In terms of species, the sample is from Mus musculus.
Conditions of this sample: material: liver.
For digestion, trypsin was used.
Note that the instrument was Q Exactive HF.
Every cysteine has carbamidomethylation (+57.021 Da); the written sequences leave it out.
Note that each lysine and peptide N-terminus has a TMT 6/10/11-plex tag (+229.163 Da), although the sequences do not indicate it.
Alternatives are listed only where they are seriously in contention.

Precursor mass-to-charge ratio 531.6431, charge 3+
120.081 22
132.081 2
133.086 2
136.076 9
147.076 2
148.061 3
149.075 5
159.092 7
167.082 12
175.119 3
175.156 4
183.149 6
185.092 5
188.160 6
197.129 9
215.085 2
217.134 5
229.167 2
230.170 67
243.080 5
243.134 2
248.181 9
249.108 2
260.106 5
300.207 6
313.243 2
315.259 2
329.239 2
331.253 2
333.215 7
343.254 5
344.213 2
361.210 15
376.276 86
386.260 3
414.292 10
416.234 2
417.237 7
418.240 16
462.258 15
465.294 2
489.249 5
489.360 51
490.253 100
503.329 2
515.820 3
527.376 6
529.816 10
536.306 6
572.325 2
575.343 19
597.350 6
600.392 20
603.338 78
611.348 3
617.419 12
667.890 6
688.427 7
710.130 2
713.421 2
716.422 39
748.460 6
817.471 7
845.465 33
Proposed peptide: MEILEMQLK
Match confidence: firm
Monoisotopic mass: 1591.9083 Da; Error: -0.5 ppm; Bond coverage: 8 of 8; Protein: Tropomyosin alpha-4 chain (Tpm4, Q6IRU2); Residues: 105-113; Order not shown by the fragments: none
Matched peaks: 230.170 (whole tag), 243.134 (int(EI)), 260.106 (int(MQ)), 333.215 (a1+), 361.210 (b1+), 376.276 (y1+), 462.258 (a2+), 489.360 (y2+), 490.253 (b2+), 575.343 (a3+), 600.392 (y3-NH3+), 603.338 (b3+), 617.419 (y3+), 688.427 (a4+), 716.422 (b4+), 748.460 (y4+), 817.471 (a5+), 845.465 (b5+)